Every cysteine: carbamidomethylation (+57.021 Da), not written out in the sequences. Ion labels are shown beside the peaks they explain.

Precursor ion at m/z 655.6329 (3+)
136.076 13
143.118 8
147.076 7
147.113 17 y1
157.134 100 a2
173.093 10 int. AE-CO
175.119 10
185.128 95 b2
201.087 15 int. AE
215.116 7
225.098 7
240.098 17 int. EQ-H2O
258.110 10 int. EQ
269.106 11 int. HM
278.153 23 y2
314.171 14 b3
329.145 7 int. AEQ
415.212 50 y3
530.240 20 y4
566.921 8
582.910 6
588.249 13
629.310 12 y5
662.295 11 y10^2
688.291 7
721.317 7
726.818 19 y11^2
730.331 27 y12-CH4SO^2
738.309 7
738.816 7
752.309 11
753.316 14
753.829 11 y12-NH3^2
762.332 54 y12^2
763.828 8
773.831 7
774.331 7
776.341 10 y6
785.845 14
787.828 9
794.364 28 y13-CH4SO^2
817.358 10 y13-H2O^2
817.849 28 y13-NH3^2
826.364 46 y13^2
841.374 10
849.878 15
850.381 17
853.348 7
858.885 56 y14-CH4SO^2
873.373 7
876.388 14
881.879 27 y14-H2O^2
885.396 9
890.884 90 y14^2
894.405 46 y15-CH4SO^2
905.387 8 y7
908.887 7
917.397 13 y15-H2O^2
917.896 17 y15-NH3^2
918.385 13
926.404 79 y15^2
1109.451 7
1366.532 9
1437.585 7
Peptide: LAEQAERFDEM(+15.99)VDHMK
Match confidence: 0.99
Alternatives: none close
Mods: oxidation on M11 | Formula: C82H129N23O29S2 | Theoretical neutral mass: 1963.8768 Da | Precursor error: +0.0 ppm | Explained intensity: 77% | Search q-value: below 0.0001 | Neutral mass: 1963.877 Da

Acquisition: Species sampled: Ectocarpus siliculosus. Sample details: strain: Ec32; material: histones from isolated nuclei; extract: acid-extracted histones, SDS-PAGE gel band, protease digest. Digestion: trypsin. The instrument in this experiment was Q Exactive HF-X; ions were fragmented by HCD.